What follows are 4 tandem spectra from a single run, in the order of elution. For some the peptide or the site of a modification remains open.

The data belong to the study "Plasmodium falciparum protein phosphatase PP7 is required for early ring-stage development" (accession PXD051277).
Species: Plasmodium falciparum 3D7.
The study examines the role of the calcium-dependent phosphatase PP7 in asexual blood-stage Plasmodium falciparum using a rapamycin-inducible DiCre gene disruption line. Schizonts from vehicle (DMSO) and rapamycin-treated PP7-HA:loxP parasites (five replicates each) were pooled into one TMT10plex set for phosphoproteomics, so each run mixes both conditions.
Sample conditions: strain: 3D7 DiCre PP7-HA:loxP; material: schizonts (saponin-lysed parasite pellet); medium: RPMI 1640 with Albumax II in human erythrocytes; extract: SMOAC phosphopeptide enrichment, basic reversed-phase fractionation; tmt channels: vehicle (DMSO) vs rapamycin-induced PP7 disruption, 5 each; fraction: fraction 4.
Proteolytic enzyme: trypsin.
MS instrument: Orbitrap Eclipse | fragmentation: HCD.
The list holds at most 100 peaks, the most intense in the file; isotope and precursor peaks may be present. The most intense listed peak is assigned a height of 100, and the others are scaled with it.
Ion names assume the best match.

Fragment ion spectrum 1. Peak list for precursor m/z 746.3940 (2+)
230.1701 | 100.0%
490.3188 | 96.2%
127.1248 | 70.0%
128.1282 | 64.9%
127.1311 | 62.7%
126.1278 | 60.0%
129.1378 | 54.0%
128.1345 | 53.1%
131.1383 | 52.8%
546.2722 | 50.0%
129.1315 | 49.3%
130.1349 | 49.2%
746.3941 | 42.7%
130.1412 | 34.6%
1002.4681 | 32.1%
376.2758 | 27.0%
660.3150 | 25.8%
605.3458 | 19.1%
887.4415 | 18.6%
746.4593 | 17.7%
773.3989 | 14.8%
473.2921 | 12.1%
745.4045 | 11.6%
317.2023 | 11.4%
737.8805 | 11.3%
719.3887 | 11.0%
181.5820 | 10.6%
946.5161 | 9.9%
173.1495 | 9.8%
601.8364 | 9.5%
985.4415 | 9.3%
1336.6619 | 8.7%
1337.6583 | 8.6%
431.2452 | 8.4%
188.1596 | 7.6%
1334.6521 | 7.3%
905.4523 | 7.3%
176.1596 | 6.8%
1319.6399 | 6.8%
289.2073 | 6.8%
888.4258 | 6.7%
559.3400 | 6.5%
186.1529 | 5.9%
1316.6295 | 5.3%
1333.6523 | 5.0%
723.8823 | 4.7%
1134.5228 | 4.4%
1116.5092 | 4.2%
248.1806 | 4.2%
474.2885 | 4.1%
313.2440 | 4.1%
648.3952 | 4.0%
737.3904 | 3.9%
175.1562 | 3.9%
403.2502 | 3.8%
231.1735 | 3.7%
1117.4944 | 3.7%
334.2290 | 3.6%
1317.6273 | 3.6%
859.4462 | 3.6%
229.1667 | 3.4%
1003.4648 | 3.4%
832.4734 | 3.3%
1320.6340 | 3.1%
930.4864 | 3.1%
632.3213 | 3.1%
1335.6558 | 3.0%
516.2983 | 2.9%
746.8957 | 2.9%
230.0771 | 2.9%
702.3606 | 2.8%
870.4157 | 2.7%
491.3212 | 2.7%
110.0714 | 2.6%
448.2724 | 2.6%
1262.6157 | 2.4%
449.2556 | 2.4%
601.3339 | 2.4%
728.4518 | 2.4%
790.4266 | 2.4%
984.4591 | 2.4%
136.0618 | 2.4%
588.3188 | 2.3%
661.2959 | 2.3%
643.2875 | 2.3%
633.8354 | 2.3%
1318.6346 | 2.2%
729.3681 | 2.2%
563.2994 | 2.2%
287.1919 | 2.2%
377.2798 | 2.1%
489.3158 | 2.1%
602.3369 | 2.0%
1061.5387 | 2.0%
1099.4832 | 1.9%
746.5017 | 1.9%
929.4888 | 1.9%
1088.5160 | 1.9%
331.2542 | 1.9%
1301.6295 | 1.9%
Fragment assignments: 126.1278 reporter ion, 127.1248 reporter ion, 127.1311 reporter ion, 128.1282 reporter ion, 128.1345 reporter ion, 129.1315 reporter ion, 129.1378 reporter ion, 130.1349 reporter ion, 130.1412 reporter ion, 131.1383 reporter ion, 230.0771 int(ND), 230.1701 tag ion, 231.1735 tag ion isotope, 289.2073 a1, 317.2023 b1, 376.2758 y1, 377.2798 y1 isotope, 403.2502 a2, 431.2452 b2, 473.2921 y2-NH3, 490.3188 y2, 491.3212 y2 isotope, 546.2722 b3, 588.3188 y3-NH3, 605.3458 y3, 632.3213 a4, 643.2875 b4-NH3, 660.3150 b4, 702.3606 y4-NH3, 719.3887 y4, 737.3904 p-H2O++, 737.8805 p-NH3++, 745.4045 a5, 746.3941 p++, 746.8957 p++ isotope, 773.3989 b5, 832.4734 y5, 859.4462 a6, 870.4157 b6-NH3, 887.4415 b6, 929.4888 y6-NH3, 946.5161 y6, 984.4591 b7-H2O, 985.4415 b7-NH3, 1002.4681 b7, 1003.4648 b7 isotope, 1061.5387 y7, 1088.5160 a8, 1099.4832 b8-NH3, 1116.5092 b8
Matches:
#1 [TMT6plex]-SNDNLNN[Deamidated]NK[TMT6plex] [99%]
Precursor mass error: +0.2 ppm; Backbone bonds with an ion: 8 of 8

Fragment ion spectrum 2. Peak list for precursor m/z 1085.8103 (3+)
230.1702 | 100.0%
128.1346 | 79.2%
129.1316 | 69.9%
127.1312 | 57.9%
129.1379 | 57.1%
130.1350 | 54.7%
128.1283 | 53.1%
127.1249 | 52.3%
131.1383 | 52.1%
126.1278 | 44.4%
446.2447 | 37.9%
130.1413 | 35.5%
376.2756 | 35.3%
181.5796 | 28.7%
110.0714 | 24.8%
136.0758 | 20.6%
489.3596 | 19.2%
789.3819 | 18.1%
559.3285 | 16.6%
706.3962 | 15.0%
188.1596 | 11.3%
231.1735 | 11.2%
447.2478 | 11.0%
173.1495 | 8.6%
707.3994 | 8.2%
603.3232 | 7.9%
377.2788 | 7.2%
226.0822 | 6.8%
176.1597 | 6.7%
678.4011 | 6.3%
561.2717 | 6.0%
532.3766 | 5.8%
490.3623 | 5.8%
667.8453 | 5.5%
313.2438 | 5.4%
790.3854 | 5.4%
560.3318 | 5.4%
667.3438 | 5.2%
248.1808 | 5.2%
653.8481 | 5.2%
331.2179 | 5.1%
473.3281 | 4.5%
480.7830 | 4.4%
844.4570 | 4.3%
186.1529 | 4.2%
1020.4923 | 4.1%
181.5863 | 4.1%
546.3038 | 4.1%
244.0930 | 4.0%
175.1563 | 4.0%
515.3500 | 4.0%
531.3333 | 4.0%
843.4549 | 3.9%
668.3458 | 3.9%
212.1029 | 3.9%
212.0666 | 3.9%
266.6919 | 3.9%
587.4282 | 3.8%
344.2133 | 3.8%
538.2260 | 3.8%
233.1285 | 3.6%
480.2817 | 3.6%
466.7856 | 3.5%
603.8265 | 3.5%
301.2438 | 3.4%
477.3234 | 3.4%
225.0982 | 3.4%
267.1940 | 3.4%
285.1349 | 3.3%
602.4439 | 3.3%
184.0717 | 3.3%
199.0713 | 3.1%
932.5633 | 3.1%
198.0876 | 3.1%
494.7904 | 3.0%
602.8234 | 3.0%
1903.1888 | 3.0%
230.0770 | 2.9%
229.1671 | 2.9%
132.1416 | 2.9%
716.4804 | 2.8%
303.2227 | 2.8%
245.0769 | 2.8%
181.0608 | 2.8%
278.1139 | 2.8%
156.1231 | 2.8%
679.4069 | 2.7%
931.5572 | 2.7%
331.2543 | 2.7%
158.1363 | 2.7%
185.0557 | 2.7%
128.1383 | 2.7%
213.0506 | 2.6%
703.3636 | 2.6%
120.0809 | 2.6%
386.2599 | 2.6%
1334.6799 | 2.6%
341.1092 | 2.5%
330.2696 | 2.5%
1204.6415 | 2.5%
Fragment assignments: 110.0714 imm. H, 120.0809 imm. F, 126.1278 reporter ion, 127.1249 reporter ion, 127.1312 reporter ion, 128.1283 reporter ion, 128.1346 reporter ion, 128.1383 reporter ion, 129.1316 reporter ion, 129.1379 reporter ion, 130.1350 reporter ion, 130.1413 reporter ion, 131.1383 reporter ion, 132.1416 reporter ion isotope, 136.0758 imm. Y, 230.1702 tag ion, 231.1735 tag ion isotope, 266.6919 y2++, 267.1940 y2++ isotope, 303.2227 a1, 331.2179 b1, 376.2756 y1, 377.2788 y1 isotope, 446.2447 b2, 447.2478 b2 isotope, 494.7904 y6++, 515.3500 y2-NH3, 531.3333 a3, 532.3766 y2, 559.3285 b3, 560.3318 b3 isotope, 602.8234 y8++, 603.3232 y8++ isotope, 603.8265 y8++ 2nd isotope, 678.4011 a4, 679.4069 a4 isotope, 706.3962 b4, 707.3994 b4 isotope, 843.4549 b5, 844.4570 b5 isotope, 1204.6415 y8
Matches:
#1 [TMT6plex]-TDLFHS[Phospho]TYSSDEY[Phospho]NSEVQNDRK[TMT6plex] selected as M+2 [20%]
#2 [TMT6plex]-TDLFHS[Phospho]TYSS[Phospho]DEYNSEVQNDRK[TMT6plex] selected as M+2 [15%]
#3 [TMT6plex]-TDLFHS[Phospho]TYS[Phospho]SDEYNSEVQNDRK[TMT6plex] selected as M+2 [15%]
#4 [TMT6plex]-TDLFHS[Phospho]TY[Phospho]SSDEYNSEVQNDRK[TMT6plex] selected as M+2 [15%]

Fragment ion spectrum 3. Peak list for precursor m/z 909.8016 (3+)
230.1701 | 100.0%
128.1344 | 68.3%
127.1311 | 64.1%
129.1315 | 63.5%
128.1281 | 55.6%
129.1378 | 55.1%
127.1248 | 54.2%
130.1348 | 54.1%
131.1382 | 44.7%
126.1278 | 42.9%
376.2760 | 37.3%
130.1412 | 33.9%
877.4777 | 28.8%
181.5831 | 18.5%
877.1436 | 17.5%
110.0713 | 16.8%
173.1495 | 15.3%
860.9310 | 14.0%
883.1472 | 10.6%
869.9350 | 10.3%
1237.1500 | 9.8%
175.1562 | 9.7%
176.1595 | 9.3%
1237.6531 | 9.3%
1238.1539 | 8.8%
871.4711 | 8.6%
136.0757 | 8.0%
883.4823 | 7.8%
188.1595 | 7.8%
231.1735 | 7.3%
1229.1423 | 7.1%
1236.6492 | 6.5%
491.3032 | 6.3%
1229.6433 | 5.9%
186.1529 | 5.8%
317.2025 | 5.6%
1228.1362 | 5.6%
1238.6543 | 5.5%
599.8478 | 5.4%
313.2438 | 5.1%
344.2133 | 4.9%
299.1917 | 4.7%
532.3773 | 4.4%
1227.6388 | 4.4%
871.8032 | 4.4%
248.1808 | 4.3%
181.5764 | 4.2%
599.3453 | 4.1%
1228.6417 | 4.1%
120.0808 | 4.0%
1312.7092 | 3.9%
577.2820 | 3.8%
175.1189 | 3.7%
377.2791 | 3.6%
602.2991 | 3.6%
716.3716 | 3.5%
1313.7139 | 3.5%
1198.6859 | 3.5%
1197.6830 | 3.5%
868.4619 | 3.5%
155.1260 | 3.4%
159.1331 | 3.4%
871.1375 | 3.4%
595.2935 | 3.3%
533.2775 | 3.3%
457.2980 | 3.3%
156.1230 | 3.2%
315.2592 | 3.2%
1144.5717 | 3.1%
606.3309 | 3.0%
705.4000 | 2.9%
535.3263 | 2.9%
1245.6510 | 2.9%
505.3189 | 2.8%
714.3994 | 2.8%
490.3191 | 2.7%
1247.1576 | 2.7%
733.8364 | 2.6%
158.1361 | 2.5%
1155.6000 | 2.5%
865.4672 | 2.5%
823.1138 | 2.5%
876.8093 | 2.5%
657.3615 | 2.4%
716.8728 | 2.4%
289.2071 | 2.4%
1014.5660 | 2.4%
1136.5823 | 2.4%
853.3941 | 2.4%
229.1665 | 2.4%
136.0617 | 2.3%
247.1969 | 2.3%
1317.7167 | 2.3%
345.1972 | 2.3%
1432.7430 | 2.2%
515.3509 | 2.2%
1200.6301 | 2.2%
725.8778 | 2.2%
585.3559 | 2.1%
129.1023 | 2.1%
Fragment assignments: 120.0808 imm. F, 126.1278 reporter ion, 127.1248 reporter ion, 127.1311 reporter ion, 128.1281 reporter ion, 128.1344 reporter ion, 129.1315 reporter ion, 129.1378 reporter ion, 130.1348 reporter ion, 130.1412 reporter ion, 131.1382 reporter ion, 230.1701 tag ion, 231.1735 tag ion isotope, 289.2071 a1, 317.2025 b1, 376.2760 y1, 377.2791 y1 isotope, 515.3509 y2-NH3, 532.3773 y2, 533.2775 b3, 599.3453 y7++, 599.8478 y7++ isotope, 602.2991 b4-H3PO4, 716.3716 b9-H3PO4++, 716.8728 b9-H3PO4++ isotope, 876.8093 p-H3PO4+++, 877.1436 p-H3PO4+++ isotope, 877.4777 p-H3PO4+++ 2nd isotope, 1197.6830 y7, 1198.6859 y7 isotope, 1312.7092 y8, 1313.7139 y8 isotope
Matches:
#1 [TMT6plex]-SSES[Phospho]LK[TMT6plex]EDDEFFLERK[TMT6plex] selected as M+1 [80%]
#2 [TMT6plex]-S[Phospho]SESLK[TMT6plex]EDDEFFLERK[TMT6plex] selected as M+1 [5%]
#3 [TMT6plex]-SS[Phospho]ESLK[TMT6plex]EDDEFFLERK[TMT6plex] selected as M+1 [5%]

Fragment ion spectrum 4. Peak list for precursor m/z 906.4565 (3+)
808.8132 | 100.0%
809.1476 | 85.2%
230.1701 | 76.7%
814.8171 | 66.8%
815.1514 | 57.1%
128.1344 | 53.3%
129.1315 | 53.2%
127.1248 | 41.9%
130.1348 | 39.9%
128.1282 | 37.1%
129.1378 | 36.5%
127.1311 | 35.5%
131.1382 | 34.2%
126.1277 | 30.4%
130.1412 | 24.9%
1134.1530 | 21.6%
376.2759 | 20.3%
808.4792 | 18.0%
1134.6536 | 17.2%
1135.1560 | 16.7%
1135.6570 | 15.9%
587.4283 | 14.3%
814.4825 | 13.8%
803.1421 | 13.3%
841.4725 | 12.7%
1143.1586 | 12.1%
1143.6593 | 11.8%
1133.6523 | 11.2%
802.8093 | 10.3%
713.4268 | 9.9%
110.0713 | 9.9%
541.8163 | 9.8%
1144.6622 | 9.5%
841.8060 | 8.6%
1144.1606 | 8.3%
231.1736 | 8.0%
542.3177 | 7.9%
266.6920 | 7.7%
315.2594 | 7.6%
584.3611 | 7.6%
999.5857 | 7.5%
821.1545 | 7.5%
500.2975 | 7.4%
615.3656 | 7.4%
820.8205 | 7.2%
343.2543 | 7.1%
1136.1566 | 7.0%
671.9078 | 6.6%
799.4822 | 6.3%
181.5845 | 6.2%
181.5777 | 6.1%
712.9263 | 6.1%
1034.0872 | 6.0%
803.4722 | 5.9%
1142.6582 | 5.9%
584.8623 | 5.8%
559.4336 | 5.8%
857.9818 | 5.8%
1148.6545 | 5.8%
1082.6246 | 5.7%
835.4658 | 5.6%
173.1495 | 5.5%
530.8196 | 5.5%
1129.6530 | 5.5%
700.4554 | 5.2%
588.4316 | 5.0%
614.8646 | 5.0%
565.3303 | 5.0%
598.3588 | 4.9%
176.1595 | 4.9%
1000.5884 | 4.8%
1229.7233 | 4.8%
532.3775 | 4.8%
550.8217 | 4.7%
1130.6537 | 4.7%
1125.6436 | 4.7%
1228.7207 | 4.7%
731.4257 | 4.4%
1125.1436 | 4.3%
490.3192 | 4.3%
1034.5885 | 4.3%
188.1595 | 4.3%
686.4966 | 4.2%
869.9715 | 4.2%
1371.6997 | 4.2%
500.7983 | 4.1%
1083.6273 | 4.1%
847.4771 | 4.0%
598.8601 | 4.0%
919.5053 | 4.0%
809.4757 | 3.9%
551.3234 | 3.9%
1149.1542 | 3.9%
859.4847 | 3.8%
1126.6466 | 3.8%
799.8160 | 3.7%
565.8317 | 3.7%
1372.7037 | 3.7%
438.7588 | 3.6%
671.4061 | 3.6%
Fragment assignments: 126.1277 reporter ion, 127.1248 reporter ion, 127.1311 reporter ion, 128.1282 reporter ion, 128.1344 reporter ion, 129.1315 reporter ion, 129.1378 reporter ion, 130.1348 reporter ion, 130.1412 reporter ion, 131.1382 reporter ion, 230.1701 tag ion, 231.1736 tag ion isotope, 266.6920 y2++, 376.2759 y1, 438.7588 y5++, 500.2975 b5-H3PO4++, 500.7983 b5-H3PO4++ isotope, 530.8196 y7++, 532.3775 y2, 559.4336 a1, 565.3303 y8-H3PO4++, 565.8317 y8-H3PO4++ isotope, 587.4283 b1, 588.4316 b1 isotope, 614.8646 y9-H3PO4++, 615.3656 y9-H3PO4++ isotope, 671.4061 y10-H3PO4++, 686.4966 b2, 731.4257 y4-NH3, 859.4847 y5-NH3, 999.5857 b5-H3PO4, 1000.5884 b5-H3PO4 isotope, 1129.6530 y8-H3PO4, 1130.6537 y8-H3PO4 isotope, 1228.7207 y9-H3PO4, 1229.7233 y9-H3PO4 isotope
Matches:
#1 [TMT6plex]-K[TMT6plex]VS[Phospho]EDT[Phospho]IVS[Phospho]AIQSERK[TMT6plex] [98%]
Precursor mass error: +0.6 ppm; Backbone bonds with an ion: 6 of 15